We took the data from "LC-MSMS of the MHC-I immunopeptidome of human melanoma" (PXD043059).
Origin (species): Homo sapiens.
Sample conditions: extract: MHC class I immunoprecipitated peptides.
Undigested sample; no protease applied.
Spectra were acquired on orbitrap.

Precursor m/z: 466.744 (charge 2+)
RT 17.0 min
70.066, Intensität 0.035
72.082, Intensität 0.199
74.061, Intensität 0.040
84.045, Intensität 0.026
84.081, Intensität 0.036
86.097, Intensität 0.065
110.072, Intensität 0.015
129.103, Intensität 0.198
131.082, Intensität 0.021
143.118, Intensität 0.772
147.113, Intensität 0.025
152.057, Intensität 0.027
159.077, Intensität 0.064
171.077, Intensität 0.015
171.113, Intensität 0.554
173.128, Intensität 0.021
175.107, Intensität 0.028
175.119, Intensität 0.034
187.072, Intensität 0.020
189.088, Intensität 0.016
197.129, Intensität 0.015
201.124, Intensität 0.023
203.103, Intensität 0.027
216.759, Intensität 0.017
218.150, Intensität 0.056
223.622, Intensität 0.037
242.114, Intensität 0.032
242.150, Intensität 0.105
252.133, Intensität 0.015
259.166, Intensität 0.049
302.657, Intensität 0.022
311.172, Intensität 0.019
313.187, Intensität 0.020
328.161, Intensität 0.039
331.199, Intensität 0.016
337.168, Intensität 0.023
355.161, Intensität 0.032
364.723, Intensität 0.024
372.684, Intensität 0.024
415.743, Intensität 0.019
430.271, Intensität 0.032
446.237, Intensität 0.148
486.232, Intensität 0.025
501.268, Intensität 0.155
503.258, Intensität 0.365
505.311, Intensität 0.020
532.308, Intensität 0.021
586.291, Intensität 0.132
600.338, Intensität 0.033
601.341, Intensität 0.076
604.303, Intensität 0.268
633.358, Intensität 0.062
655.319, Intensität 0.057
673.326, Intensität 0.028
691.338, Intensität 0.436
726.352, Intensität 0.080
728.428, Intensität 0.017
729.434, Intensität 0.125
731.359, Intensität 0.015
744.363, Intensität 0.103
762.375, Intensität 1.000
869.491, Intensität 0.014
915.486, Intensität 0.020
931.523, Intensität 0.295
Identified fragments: 175.12 is y1 +R | 446.24 is y4 +PSS | 503.26 is y5 +G | 252.13 is y5^2 | 604.30 is y6 +T | 302.66 is y6^2 | 691.34 is y7 +S | 762.38 is y8 +A | 171.11 is b2 +AV | 242.15 is b3 +A | 486.23 is y5-NH3 | 586.29 is y6-H2O | 673.33 is y7-H2O | 337.17 is y7-H2O^2 | 744.36 is y8-H2O | 372.68 is y8-H2O^2 | 311.17 is b4-H2O | 143.12 is a2 | 131.08 is internal AS-CO | 159.08 is internal AS | 171.08 is internal ST-H2O | 189.09 is internal ST | 242.11 is internal GPS | 70.07 is imm P | 72.08 is imm V | 74.06 is imm T
First choice: AVASTGPSSR, near certain
Mods: none; Calculated mass: 931.4723 Da; Bond coverage: 6 of 9; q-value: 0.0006; Protein match: Microtubule-associated protein 4 (MAP4, P27816); Location: 815-824; Species: Homo sapiens; Precursor neutral mass: 931.473 Da; Order not shown by the fragments: A1-V2, P7-S9